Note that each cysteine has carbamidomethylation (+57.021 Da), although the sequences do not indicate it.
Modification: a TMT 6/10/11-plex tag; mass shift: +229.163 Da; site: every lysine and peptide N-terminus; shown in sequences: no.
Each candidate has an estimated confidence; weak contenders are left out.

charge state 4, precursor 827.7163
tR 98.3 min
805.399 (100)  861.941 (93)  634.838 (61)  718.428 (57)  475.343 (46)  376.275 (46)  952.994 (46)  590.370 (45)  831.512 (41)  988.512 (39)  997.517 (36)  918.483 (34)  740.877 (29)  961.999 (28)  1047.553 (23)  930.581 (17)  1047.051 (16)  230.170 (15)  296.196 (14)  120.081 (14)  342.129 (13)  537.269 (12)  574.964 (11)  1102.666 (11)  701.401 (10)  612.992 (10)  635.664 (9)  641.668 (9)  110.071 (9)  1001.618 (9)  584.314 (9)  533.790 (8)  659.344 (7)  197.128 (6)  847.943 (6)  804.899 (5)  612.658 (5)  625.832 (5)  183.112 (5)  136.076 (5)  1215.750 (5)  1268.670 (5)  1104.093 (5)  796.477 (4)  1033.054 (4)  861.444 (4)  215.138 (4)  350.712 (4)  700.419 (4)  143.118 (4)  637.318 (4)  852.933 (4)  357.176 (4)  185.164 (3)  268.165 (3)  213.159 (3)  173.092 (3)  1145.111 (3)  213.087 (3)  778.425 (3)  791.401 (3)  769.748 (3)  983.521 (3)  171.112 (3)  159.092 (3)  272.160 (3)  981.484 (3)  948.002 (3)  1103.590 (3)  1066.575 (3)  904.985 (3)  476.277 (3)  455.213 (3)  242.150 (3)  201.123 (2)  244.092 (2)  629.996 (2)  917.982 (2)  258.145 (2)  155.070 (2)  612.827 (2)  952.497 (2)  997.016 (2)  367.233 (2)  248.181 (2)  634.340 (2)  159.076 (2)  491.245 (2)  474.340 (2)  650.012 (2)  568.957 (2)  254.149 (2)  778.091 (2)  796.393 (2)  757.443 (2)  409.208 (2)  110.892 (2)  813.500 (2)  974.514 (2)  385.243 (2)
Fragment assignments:
m/z 376.275: y1+
m/z 475.343: y2+
m/z 590.370: y3+
m/z 718.428: y4+
m/z 831.512: y5+
m/z 930.581: y6+
m/z 1001.618: y7+
m/z 1102.666: y8+
m/z 1215.750: y9+
m/z 476.277: b4++
m/z 1066.575: b5+
m/z 533.790: b5++
m/z 584.314: b6++
m/z 1268.670: b7+
m/z 634.838: b7++
m/z 740.877: b9++
m/z 805.399: b10++
m/z 861.941: b11++
m/z 918.483: b12++
m/z 961.999: b13++
m/z 997.517: b14++
m/z 1047.051: b15++
m/z 1103.590: b16++
m/z 700.419: y4-H2O+
m/z 701.401: y4-NH3+
m/z 350.712: y4-H2O++
m/z 813.500: y5-H2O+
m/z 625.832: b7-H2O++
m/z 796.393: b10-H2O++
m/z 852.933: b11-H2O++
m/z 952.994: b13-H2O++
m/z 988.512: b14-H2O++
m/z 1145.111: b17-H2O++
m/z 143.118: internal AV-CO
m/z 159.076: internal SA
m/z 171.112: internal AV
m/z 173.092: internal TA
m/z 183.112: internal LS-H2O
m/z 185.164: internal VL-CO
m/z 197.128: internal LT-H2O
m/z 201.123: internal LS
m/z 213.087: internal PD
m/z 213.159: internal VL
m/z 215.138: internal LT
m/z 242.150: internal LQ
m/z 244.092: internal QD
m/z 254.149: internal LSA-H2O
m/z 258.145: internal SAV
m/z 272.160: internal LSA
m/z 342.129: internal PDE
m/z 357.176: internal LQD
m/z 385.243: internal LLSA
m/z 455.213: internal PDEL
m/z 120.081: imm F
m/z 230.170: cleaved tag
m/z 1047.553: b15++ isotope
m/z 1104.093: b16++ isotope
Ranking: {"GCFKDTTPDELLSAVLTAVLQDVK": 0.99}
Molecular formula: C139[13C]12H250N31[15N]3O45S
Theoretical neutral mass: 3306.8354 Da
Precursor error: +0.2 ppm
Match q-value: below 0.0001
Source protein: 3-ketoacyl-CoA thiolase B, peroxisomal (Acaa1b, Q8VCH0)
Location: 54-77

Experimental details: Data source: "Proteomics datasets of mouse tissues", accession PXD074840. The material is from Mus musculus. Sample details: strain: C57BL/6N; sex: male and female mixed in TMT set. The proteins had been digested by trypsin. Instrument used: Orbitrap Exploris 240. Fragmentation used: HCD.